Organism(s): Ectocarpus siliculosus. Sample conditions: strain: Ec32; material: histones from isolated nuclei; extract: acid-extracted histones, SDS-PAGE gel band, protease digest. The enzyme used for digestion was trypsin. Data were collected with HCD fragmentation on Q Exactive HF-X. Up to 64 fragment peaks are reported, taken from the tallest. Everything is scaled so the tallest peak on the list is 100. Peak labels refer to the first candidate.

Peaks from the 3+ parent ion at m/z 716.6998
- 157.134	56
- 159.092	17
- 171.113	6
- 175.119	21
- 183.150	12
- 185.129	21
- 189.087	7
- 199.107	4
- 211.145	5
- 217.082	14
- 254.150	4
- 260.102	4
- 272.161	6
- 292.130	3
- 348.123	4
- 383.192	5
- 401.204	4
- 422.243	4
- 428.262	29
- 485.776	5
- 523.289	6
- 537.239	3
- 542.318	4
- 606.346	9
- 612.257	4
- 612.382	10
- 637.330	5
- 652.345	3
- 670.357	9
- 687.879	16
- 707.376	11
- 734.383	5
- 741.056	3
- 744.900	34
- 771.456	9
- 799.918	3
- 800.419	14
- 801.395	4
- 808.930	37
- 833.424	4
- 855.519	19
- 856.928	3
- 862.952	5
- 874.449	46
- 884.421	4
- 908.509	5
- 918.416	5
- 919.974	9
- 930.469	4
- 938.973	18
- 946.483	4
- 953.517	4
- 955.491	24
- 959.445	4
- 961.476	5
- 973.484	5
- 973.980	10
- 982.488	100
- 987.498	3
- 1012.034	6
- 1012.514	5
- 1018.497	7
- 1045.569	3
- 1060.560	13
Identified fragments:
- a2, 157.13
- y1, 175.12
- int(PI-CO), 183.15
- b2, 185.13
- int(SE-CO), 189.09
- int(PI), 211.15
- int(SE), 217.08
- b3-H2O, 254.15
- b3, 272.16
- int(YQ), 292.13
- int(SEM), 348.12
- b4-H2O, 383.19
- b4, 401.20
- y7(2+), 428.26
- y8(2+), 485.78
- y9(2+), 542.32
- y10(2+), 606.35
- y5, 612.38
- y11(2+), 687.88
- y12(2+), 744.90
- y13-H2O(2+), 799.92
- y13-NH3(2+), 800.42
- y13(2+), 808.93
- y7, 855.52
- y14(2+), 874.45
- y15(2+), 938.97
- y8-NH3, 953.52
- y16-H2O(2+), 973.48
- y16-NH3(2+), 973.98
- y16(2+), 982.49
- b17(2+), 987.50
Peptide: AISEMQNYQIDSRPIQVR
Estimated confidence: 99%
Formula: C91H150N28O30S
Precursor mass error: -0.8 ppm
Intensity explained: 72%
Bond coverage: 12 of 17
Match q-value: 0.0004
Observed mass: 2147.078 Da
Likely also present: TPPAGVFYQGWSATPIANGSLGHDIHHPRGDAKK/5 at m/z 717.37, with b2 199.11, b6 523.29, b7 670.36, b8 833.42, y8 908.51, b9 961.48, b10 1018.50, y9 1045.57